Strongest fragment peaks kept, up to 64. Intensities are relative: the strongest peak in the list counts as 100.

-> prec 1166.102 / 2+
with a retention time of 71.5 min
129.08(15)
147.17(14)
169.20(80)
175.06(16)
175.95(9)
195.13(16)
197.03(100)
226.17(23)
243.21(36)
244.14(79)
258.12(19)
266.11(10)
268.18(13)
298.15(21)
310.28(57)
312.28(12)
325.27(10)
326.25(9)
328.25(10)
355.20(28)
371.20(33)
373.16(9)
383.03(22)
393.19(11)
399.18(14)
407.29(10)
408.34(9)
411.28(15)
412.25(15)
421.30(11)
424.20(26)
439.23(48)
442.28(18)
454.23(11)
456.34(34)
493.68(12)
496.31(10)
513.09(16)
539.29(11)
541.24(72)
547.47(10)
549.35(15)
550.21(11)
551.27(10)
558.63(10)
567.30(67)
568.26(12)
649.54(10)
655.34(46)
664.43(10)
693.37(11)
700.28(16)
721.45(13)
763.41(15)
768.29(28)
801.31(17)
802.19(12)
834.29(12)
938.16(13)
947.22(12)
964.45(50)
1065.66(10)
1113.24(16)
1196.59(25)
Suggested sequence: PVLEQPVADGEMTPVINPAEPK - confident
Modifications: none
Chemical formula: C103H167N25O34S
Matched intensity: 60%
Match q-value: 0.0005
Precursor neutral mass: 2330.189 Da
Order not fixed by the main ion series: P1-V2, A8-E11, P14-V15, P18-A19
Peak annotations: 129.08 y1-18; 147.17 y1; 169.20 a2; 197.03 b2; 226.17 y2-18; 244.14 y2; 310.28 b3; 355.20 y3-18; 373.16 y3; 411.28 a4; 421.30 b4-18; 439.23 b4; 539.29 a5; 541.24 y5; 549.35 b5-18; 567.30 b5; 568.26 b5 M+1; 655.34 y6; 664.43 b6; 763.41 b7; 768.29 y7; 834.29 b8 or y16^2+; 947.22 y18^2+; 964.45 y9; 1065.66 y10; 1196.59 y11

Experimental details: The material is from Salmonella phage SPN3US. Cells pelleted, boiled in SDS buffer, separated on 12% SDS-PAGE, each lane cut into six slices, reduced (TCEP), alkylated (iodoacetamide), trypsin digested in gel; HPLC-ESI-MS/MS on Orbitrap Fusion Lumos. Sample conditions: material: cells; medium: M9CA medium with glucose. Digestion of the proteins employed trypsin. Source instrument: Orbitrap Fusion Lumos. Fragment masses are of low resolution, good to about 0.5 m/z.